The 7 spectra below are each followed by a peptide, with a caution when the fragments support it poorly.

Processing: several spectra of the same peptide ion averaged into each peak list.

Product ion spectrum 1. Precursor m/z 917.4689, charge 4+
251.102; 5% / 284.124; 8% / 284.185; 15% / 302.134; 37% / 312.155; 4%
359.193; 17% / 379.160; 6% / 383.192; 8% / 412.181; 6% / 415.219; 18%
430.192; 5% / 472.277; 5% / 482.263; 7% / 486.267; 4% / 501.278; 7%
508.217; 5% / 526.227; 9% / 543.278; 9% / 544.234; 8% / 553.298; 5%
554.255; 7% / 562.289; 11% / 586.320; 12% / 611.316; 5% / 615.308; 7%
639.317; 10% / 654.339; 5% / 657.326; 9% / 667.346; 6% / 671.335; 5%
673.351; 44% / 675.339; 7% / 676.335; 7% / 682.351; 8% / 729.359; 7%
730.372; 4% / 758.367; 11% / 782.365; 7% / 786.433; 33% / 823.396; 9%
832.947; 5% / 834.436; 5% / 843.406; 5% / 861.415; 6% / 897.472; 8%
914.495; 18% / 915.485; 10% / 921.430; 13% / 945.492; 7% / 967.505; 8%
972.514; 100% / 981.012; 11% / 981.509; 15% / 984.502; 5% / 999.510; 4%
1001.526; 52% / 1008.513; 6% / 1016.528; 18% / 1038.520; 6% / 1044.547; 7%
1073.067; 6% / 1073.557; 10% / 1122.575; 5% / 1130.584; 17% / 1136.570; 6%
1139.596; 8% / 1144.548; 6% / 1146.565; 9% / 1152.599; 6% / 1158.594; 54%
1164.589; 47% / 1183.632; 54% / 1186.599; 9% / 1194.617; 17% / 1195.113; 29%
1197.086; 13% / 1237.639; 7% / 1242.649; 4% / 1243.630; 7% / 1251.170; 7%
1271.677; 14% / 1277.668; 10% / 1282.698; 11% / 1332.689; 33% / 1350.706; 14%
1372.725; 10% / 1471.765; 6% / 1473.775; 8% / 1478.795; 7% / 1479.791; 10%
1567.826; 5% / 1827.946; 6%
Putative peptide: SDVLFNFNKATLKPEGQ[Deamidated]AALDQ[Deamidated]LYSQLSNLDPK (80%); or SDVLFNFN[Deamidated]KATLKPEGQAALDQ[Deamidated]LYSQLSNLDPK (10%)
The site of the modification is ambiguous.
Assignments, taking the likeliest candidate: {"251.102": "YS internal", "284.124": "b3-H2O+", "302.134": "b3+", "359.193": "y3+", "379.160": "YSQ internal", "415.219": "b4+", "430.192": "SNLD internal", "472.277": "y4+", "562.289": "b5+", "586.320": "y5+", "667.346": "b12-NH3++", "673.351": "y6+", "676.335": "b6+", "786.433": "y7+", "823.396": "b7+", "897.472": "y8-NH3+", "914.495": "y8+", "915.485": "y8+ isotope", "972.514": "b18-H2O++", "981.509": "b18++", "984.502": "y9-NH3+", "1001.526": "y9+", "1008.513": "b19-NH3++", "1073.557": "b20++", "1122.575": "y30+++", "1136.570": "b10+", "1146.565": "y10-H2O+", "1164.589": "y10+", "1186.599": "b22-H2O++", "1237.639": "b11+", "1243.630": "b23-NH3++", "1277.668": "y11+", "1332.689": "b12-H2O+", "1350.706": "b12+", "1478.795": "b13+", "1479.791": "b13+ isotope"}

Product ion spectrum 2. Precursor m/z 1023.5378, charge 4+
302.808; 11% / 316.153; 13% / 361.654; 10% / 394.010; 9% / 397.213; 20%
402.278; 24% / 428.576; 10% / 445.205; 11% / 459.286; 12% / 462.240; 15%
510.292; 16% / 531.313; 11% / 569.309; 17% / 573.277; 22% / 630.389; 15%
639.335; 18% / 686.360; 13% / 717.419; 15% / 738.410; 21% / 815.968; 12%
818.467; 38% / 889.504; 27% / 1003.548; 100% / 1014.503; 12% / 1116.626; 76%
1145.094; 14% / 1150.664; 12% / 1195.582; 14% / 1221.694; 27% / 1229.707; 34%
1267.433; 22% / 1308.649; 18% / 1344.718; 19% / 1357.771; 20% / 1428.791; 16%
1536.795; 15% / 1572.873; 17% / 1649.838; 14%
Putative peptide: SIRPDIIVN[Deamidated]AAAHTAVDKAESEPEFAQLINATSVEAIAK (90%)
Modifications: deamidation on N9
Assignments: {"316.153": "SVE internal", "402.278": "y4+", "445.205": "PEFA internal", "531.313": "y5+", "569.309": "b5+", "573.277": "PEFAQ internal", "630.389": "y6+", "686.360": "PEFAQL internal", "717.419": "y7+", "815.968": "b16++", "818.467": "y8+", "889.504": "y9+", "1003.548": "y10+", "1116.626": "y11+", "1229.707": "y12+", "1357.771": "y13+", "1428.791": "y14+"}

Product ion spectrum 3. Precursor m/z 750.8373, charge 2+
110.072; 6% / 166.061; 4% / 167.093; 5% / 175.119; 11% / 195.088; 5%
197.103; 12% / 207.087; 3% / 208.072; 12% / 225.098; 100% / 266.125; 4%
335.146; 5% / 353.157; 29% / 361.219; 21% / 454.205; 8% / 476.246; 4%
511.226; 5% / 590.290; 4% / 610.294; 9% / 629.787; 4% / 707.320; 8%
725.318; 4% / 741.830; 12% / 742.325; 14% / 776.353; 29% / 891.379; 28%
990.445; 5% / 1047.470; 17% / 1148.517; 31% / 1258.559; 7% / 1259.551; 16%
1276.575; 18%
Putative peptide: SHQTGVN[Deamidated]GENN[Deamidated]SVR (95%)
Modifications: deamidation on N7 and deamidation on N11
Assignments: {"110.072": "imm(H)", "175.119": "y1+", "197.103": "a2+", "207.087": "b2-H2O+", "225.098": "b2+", "266.125": "HQ internal", "335.146": "b3-H2O+", "353.157": "b3+", "361.219": "y3+", "454.205": "b4+", "476.246": "y4+", "511.226": "b5+", "590.290": "y5+", "610.294": "b6+", "629.787": "y12-H2O++", "707.320": "y13++", "725.318": "b7+", "741.830": "prec-H2O++", "742.325": "prec-NH3++", "776.353": "y7+", "891.379": "y8+", "990.445": "y9+", "1047.470": "y10+", "1148.517": "y11+", "1258.559": "y12-H2O+", "1259.551": "y12-NH3+", "1276.575": "y12+"}

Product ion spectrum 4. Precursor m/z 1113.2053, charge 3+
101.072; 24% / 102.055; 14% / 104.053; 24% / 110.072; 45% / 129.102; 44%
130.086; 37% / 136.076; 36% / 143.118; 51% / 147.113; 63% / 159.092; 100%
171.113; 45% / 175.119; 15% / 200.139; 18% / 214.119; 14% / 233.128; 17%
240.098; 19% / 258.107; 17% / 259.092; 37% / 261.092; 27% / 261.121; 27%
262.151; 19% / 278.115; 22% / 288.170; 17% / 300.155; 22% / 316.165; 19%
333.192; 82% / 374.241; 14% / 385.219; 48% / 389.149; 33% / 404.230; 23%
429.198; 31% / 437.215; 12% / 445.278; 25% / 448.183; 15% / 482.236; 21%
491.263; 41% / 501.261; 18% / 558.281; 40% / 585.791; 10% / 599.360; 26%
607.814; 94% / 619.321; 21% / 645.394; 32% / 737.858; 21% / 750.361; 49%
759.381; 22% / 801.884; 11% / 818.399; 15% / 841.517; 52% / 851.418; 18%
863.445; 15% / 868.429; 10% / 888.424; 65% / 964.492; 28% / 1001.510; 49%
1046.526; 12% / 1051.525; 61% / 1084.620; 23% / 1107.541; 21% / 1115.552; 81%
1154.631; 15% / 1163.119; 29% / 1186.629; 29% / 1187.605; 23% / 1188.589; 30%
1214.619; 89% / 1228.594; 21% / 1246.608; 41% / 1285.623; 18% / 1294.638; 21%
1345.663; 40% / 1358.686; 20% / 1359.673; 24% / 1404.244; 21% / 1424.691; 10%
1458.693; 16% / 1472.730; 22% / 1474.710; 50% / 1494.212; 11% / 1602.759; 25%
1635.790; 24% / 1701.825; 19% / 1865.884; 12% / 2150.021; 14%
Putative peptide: RLDTLC[Carbamidomethyl]ELNVMEQVYN[Deamidated]LGHSTIMQSAWK (99%)
Modifications: carbamidomethylation on C6 and deamidation on N16
Assignments: {"101.072": "imm(Q)", "102.055": "imm(E)", "104.053": "imm(M)", "110.072": "imm(H)", "129.102": "y1-H2O+", "130.086": "y1-NH3+", "136.076": "imm(Y)", "143.118": "LG-CO internal", "147.113": "y1+", "159.092": "imm(W)", "171.113": "LG internal", "214.119": "NV internal", "240.098": "EQ-H2O internal", "258.107": "EQ internal", "261.092": "ME internal", "316.165": "y2-NH3+", "333.192": "y2+", "385.219": "b3+", "389.149": "MEQ internal", "404.230": "y3+", "491.263": "y4+", "501.261": "b8++", "558.281": "b9++", "585.791": "y10-H2O++", "607.814": "b10++", "619.321": "y5+", "737.858": "b12++", "750.361": "y6+", "759.381": "b6+", "801.884": "b13++", "851.418": "b14++", "863.445": "y7+", "868.429": "y15++", "888.424": "b7+", "964.492": "y8+", "1001.510": "b8+", "1051.525": "y9+", "1107.541": "prec-NH3+++", "1115.552": "b9+", "1186.629": "a10+", "1188.589": "y10+", "1214.619": "b10+", "1285.623": "b22-H2O++", "1294.638": "b22++", "1345.663": "b11+", "1358.686": "y12+", "1359.673": "y12+ isotope", "1458.693": "b25-H2O++", "1474.710": "b12+", "1494.212": "b26-H2O++", "1602.759": "b13+", "1701.825": "b14+", "2150.021": "b18+"}

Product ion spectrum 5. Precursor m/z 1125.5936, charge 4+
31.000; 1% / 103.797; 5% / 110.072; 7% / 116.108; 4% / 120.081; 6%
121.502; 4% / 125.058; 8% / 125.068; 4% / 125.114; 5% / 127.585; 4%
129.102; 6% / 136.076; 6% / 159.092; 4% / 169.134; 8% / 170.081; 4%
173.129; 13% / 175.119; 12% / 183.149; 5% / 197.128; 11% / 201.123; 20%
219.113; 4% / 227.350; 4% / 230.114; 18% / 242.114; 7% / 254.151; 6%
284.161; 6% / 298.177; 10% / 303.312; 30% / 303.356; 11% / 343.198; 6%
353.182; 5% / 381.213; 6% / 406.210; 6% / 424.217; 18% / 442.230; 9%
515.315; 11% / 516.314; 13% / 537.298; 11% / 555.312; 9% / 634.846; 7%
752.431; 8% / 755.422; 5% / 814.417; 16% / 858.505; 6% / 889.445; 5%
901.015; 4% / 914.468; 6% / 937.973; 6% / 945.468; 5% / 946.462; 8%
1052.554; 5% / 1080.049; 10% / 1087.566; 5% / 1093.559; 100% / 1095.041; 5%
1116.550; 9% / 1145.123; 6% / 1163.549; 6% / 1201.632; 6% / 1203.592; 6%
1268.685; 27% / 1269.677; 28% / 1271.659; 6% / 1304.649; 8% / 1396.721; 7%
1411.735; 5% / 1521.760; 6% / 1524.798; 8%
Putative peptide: SLASTLPVTTPILLIHN[Deamidated]GM[Oxidation]GTIEELQN[Deamidated]IQQPLLMGTTTHAAR (60%)
Assignments: {"110.072": "imm(H)", "173.129": "a2+", "175.119": "y1+", "201.123": "b2+", "219.113": "y4-NH3++", "254.151": "b3-H2O+", "298.177": "PVT internal", "442.230": "b5-H2O+", "537.298": "y5-H2O+", "555.312": "y5+", "634.846": "y12++", "814.417": "y8+", "945.468": "y9+", "1268.685": "y12+", "1269.677": "y12+ isotope", "1396.721": "y13+", "1524.798": "y14+"}

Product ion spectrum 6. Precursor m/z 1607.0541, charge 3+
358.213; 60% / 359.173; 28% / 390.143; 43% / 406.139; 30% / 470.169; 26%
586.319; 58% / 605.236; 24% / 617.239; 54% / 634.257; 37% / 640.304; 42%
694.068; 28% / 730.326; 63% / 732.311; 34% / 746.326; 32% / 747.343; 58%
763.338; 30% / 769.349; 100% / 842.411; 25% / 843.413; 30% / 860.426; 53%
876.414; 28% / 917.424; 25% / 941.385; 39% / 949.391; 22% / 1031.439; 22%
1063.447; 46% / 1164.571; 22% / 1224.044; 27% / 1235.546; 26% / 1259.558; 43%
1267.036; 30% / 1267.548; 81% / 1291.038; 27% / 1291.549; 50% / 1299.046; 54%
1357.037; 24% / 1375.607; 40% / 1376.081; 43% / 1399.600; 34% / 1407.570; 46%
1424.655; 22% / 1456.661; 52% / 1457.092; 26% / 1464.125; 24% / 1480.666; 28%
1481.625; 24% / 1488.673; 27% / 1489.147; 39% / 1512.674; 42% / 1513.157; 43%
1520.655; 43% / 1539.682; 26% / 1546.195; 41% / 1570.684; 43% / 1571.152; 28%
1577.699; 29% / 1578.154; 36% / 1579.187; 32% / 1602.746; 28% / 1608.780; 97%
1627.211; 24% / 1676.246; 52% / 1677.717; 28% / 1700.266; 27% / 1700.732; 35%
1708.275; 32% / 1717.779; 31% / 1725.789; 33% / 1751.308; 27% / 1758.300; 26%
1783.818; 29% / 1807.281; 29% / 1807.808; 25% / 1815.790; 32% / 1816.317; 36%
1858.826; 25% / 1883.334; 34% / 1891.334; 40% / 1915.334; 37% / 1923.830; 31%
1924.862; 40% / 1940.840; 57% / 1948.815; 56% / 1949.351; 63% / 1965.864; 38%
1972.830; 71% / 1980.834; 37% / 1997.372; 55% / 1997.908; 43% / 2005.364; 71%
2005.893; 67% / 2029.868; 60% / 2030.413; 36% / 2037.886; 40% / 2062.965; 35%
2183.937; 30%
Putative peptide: SGMNPFLLDSEDVFIDLLTDSGTGAVTQSM[Oxidation]QAAM[Oxidation]M[Oxidation]RGDEAYSGSR (60%)
Assignments: {"390.143": "b4+", "470.169": "b5-NH3+", "617.239": "b6-NH3+", "634.257": "b6+", "640.304": "y6+", "730.326": "b7-NH3+", "747.343": "b7+", "769.349": "y7+", "842.411": "b8-H2O+", "843.413": "b8-NH3+", "860.426": "b8+", "941.385": "y9+", "1267.036": "y25-CH4SO++", "1267.548": "y25-CH4SO++ isotope", "1299.046": "y25++", "1577.699": "y30++"}

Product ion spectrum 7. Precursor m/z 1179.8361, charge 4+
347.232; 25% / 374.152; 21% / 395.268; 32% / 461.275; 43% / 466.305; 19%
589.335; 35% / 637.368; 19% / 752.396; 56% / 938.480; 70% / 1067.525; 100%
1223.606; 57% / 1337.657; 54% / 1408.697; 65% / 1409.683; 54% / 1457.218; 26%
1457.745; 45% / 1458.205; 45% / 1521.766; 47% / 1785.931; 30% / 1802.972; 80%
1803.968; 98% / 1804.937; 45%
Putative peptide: SKPPFPATSGAWGKPTC[Carbamidomethyl]VN[Deamidated]NVETLC[Carbamidomethyl]NVPAILANGVEWYQNISK (35%); or SKPPFPATSGAWGKPTC[Carbamidomethyl]VNN[Deamidated]VETLC[Carbamidomethyl]NVPAILANGVEWYQNISK (35%); or SKPPFPATSGAWGKPTC[Carbamidomethyl]VNNVETLC[Carbamidomethyl]N[Deamidated]VPAILANGVEWYQNISK (20%)
The site of the modification is ambiguous.
Assignments, taking the likeliest candidate: {"347.232": "y3+", "374.152": "C[Carbamidomethyl]NV internal", "395.268": "PAIL internal", "461.275": "y4+", "466.305": "PAILA internal", "589.335": "y5+", "752.396": "y6+", "938.480": "y7+", "1067.525": "y8+", "1223.606": "y10+", "1337.657": "y11+", "1408.697": "y12+", "1409.683": "y12+ isotope", "1785.931": "y16-NH3+", "1802.972": "y16+", "1803.968": "y16+ isotope"}

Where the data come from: The origin of the sample is Escherichia coli. Method used for fragmentation: HCD.